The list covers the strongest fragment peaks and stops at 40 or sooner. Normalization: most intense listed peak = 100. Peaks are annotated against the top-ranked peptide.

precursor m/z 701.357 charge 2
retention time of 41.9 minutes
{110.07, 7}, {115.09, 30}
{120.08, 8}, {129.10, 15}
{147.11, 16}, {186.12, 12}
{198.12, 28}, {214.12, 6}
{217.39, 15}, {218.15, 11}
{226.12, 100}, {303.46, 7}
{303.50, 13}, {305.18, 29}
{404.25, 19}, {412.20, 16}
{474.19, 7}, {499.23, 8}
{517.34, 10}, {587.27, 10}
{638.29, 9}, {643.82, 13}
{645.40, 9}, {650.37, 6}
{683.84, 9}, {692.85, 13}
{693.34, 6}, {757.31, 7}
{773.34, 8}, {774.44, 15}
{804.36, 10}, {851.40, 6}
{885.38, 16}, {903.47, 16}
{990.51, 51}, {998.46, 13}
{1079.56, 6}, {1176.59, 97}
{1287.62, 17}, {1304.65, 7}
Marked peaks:
y1-H2O: 129.10
y1: 147.11
a2: 198.12
y2: 218.15
b2: 226.12
y3: 305.18
y4: 404.25
b3: 412.20
b4: 499.23
y5: 517.34
y11-H2O^2: 643.82
y6: 645.40
parent-NH3^2: 692.85
b6: 757.31
y7: 774.44
b7: 885.38
y8: 903.47
y9: 990.51
b8: 998.46
y10: 1176.59
y11-NH3: 1287.62
y11: 1304.65
Candidates, best first:
#1 PQWSEEQIVSAK [almost certain, 99%]
Elemental formula: C62H96N16O21; Calculated monoisotopic mass: 1400.6936 Da; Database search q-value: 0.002; Source protein: Bifunctional phosphoribosylaminoimidazole carboxylase/phosphoribosylaminoimidazole succinocarboxamide synthetase (Paics, Q9I7S8); Location: 143-154; Taxon: Drosophila melanogaster; Neutral mass: 1400.699 Da; Peptide ends: one end was not made by the enzyme; Residues the ladder does not order: none

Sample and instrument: The analysed material came from Drosophila melanogaster. Recorded for this sample: material: cultured cells; medium: Schneider's Drosophila medium; time: 48 h. The digestion used trypsin. The measurements used Q Exactive HF as the mass spectrometer and HCD for fragmentation.